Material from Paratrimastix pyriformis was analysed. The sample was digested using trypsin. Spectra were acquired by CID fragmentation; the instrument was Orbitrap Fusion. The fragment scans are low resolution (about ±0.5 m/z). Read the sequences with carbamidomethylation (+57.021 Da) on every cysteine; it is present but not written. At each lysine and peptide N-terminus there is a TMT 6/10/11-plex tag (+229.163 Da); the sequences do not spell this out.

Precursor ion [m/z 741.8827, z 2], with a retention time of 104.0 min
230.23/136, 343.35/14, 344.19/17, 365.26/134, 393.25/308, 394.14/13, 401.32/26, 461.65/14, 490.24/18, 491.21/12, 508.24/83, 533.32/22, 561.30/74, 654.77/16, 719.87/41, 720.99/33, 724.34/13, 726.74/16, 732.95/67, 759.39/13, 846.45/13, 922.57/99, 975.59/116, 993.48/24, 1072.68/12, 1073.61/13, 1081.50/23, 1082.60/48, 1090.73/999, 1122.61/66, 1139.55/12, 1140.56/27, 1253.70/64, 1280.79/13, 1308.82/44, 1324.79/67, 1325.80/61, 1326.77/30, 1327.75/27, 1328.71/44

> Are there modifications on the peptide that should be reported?
No, none to report.

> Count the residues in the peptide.
Peptide length = 10 residues.

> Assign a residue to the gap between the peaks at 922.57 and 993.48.
Spacing 70.91 -> alanine (A), residue mass 71.04.

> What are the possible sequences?
  YPAPTSEFWR (prob. 0.99)

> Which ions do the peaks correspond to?
365.26 a1, 393.25 b1, 394.14 b1 isotope, 508.24 y3, 533.32 a3, 561.30 b3, 732.95 precursor-H2O++, 759.39 b5, 846.45 b6, 922.57 y7, 975.59 b7, 993.48 y8, 1090.73 y9, 1122.61 b8, 1308.82 b9

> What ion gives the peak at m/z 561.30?
m/z 561.30 is assigned as b3, that is, the first 3 residues (YPA), charge 1+.